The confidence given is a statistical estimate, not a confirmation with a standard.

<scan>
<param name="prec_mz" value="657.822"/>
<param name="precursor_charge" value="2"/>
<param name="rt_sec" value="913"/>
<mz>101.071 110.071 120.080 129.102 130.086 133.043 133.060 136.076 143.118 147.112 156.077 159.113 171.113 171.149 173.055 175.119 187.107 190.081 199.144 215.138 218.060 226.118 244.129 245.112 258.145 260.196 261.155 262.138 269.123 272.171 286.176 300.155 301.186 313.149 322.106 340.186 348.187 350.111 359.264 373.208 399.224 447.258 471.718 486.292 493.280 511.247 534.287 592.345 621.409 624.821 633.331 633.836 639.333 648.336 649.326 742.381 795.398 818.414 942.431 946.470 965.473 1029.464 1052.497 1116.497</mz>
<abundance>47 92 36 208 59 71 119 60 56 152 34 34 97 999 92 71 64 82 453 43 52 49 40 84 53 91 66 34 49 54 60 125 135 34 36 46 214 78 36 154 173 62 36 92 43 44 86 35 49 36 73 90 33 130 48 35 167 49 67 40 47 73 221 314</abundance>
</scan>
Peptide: VVSSM(ox)FNSVSNK, 99%
Matched intensity: 59%; Bonds covered: 10 of 11; Measured neutral mass: 1313.629 Da
Peak identities: [(120.080, "imm(F)"), (129.102, "y(1)-18"), (130.086, "y(1)-17"), (147.112, "y(1)"), (159.113, "internal VS-28"), (171.149, "a(2)"), (187.107, "internal VS"), (199.144, "b(2)"), (244.129, "y(2)-17"), (261.155, "y(2)"), (286.176, "b(3)"), (322.106, "internal SSM(ox)"), (348.187, "y(3)"), (373.208, "b(4)"), (447.258, "y(4)"), (471.718, "y(8)^2+"), (534.287, "y(5)"), (648.336, "y(6)"), (795.398, "y(7)"), (942.431, "y(8)"), (965.473, "y(9)-64"), (1029.464, "y(9)"), (1052.497, "y(10)-64"), (1116.497, "y(10)")]

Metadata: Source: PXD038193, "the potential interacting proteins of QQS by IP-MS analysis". The sample was sourced from Arabidopsis thaliana. Conditions of this sample: material: anthers; time: flower stage 12-15; genotype: QQS overexpression (35S:QQS-Flag); extract: anti-FLAG immunoprecipitation. Digestion enzyme: trypsin. Which instrument and fragmentation? LTQ and HCD.